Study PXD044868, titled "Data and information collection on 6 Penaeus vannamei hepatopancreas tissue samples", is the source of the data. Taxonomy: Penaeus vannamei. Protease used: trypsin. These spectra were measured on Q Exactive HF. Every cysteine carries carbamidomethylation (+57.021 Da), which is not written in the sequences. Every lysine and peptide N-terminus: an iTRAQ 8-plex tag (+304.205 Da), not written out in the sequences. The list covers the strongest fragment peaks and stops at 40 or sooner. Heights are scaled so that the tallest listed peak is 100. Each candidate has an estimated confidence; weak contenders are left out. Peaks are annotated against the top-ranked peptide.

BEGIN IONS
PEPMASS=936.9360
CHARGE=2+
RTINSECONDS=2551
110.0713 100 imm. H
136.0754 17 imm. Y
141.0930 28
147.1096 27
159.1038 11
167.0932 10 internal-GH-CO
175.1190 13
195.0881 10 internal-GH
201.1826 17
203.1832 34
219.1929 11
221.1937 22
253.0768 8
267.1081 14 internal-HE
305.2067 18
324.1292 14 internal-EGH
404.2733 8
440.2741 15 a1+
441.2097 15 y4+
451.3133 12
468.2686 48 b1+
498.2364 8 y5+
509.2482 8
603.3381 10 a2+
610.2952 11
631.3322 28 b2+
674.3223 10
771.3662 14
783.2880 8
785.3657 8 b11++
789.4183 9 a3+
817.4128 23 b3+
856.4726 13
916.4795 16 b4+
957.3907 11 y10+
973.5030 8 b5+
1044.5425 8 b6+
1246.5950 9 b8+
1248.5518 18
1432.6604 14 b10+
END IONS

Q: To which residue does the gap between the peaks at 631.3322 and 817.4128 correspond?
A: With a residue mass of 186.0793, tryptophan (W) matches the gap of 186.0806.

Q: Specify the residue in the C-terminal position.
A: The residue is valine (V).

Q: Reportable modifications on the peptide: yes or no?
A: Negative.

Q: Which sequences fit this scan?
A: YYWVGASDEGHEGV
Probability correct: 99%